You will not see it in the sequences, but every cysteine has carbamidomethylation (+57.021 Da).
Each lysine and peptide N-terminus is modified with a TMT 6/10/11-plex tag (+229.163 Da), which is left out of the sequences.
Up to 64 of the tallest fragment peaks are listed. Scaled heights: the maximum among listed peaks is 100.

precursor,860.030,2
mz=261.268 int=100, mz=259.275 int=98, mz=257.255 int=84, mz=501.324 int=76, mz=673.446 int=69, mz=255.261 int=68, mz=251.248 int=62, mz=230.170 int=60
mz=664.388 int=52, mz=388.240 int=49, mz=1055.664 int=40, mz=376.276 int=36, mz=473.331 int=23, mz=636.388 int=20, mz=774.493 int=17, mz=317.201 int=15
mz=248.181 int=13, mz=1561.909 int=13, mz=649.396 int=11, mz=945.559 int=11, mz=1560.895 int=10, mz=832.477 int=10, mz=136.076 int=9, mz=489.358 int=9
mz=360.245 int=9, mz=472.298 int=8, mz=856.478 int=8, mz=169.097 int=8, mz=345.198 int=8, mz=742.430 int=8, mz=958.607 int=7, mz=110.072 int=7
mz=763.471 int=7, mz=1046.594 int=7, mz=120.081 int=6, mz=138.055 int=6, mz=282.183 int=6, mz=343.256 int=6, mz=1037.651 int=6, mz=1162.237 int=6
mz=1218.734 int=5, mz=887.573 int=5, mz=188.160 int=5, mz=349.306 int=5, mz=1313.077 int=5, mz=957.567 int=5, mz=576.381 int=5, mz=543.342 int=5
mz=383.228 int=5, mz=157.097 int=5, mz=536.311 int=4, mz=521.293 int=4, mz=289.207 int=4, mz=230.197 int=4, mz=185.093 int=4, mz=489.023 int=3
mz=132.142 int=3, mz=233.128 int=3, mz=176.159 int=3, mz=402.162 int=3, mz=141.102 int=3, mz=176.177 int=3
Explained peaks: 376.276 is y1, 489.358 is y2, 673.446 is y4, 774.493 is y5, 887.573 is y6, 958.607 is y7, 1055.664 is y8, 1218.734 is y9, 317.201 is b1, 388.240 is b2, 501.324 is b3, 664.388 is b4, 832.477 is b6, 945.559 is b7, 1046.594 is b8, 1037.651 is y8-H2O, 289.207 is a1, 360.245 is a2, 473.331 is a3, 636.388 is a4, 141.102 is internal-PA-CO, 157.097 is internal-PS-CO, 169.097 is internal-PA, 185.093 is internal-PS, 282.183 is internal-PAL, 383.228 is internal-PALT, 136.076 is imm(Y), 230.170 is tag ion
Call: SALYPALTPSIK
Estimated probability: 99%
Lower-ranked matches: none
Mods: only the fixed ones
Chemical formula: C75[13C]8H137N15[15N]2O21
Share of listed intensity explained: 49%
Cleavages seen: 10 of 11
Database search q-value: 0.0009
Residues the ladder does not order: P9-S10

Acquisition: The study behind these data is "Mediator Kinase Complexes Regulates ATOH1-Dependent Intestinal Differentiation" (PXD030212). Sample: Mus musculus. The study asks how the Mediator kinases CDK8 and CDK19 control intestinal secretory cell differentiation. Mouse small intestinal organoids lacking both kinases were compared with wild-type organoids by phospho-proteomics, and Mediator and SWI/SNF interactors were identified by immunoprecipitation (MED1, MED12, ARID1A, IgG controls). The one deposited run is a TMT-multiplexed mix of conditions. Conditions of this sample: material: small intestinal organoids. Enzyme: trypsin. Data acquired on Orbitrap Exploris 480.